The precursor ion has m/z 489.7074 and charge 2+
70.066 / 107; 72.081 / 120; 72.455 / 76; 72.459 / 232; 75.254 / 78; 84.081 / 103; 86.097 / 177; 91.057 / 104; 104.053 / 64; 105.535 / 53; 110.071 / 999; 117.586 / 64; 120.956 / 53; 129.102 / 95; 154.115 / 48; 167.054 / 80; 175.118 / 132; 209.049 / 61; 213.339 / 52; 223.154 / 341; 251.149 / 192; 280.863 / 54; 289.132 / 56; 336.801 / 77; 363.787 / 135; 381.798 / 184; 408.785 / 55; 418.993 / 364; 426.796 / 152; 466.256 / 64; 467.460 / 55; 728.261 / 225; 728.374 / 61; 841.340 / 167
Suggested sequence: HLC[Carbamidomethyl]MMMR (0.90)
Modifications: carbamidomethylation on C3
Calculated monoisotopic mass: 977.4068 Da
Mass error: -6.6 ppm
Backbone bonds with an ion: 3 of 6
Protein: GTP cyclohydrolase 1 (folE, A0A0K2GHX1)
Protein positions: 169-175
Species: Nitrospira moscoviensis
Neutral mass: 977.400 Da
Order not fixed by the main ion series: C3-M6
Peaks accounted for: 175.12 -> y1 +R; 728.26 -> y5; 841.34 -> y6 +L; 251.15 -> b2 +HL; 289.13 -> y2-NH3; 223.15 -> a2; 86.10 -> imm(L/I); 104.05 -> imm(M); 110.07 -> imm(H)

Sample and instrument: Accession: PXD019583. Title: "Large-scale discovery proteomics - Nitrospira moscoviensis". The sample was obtained from Nitrospira moscoviensis. Sample details: run type: fraction series; strain: M-1; genome: NZ_CP011801.1; material: cells; medium: NOB mineral salts medium with nitrite; setting: membrane bioreactor, steady state; extract: soluble protein fraction, high pH reversed-phase fractionated; fraction: high pH fraction 6. Protease used: trypsin. The experiment used Q Exactive as its mass spectrometer.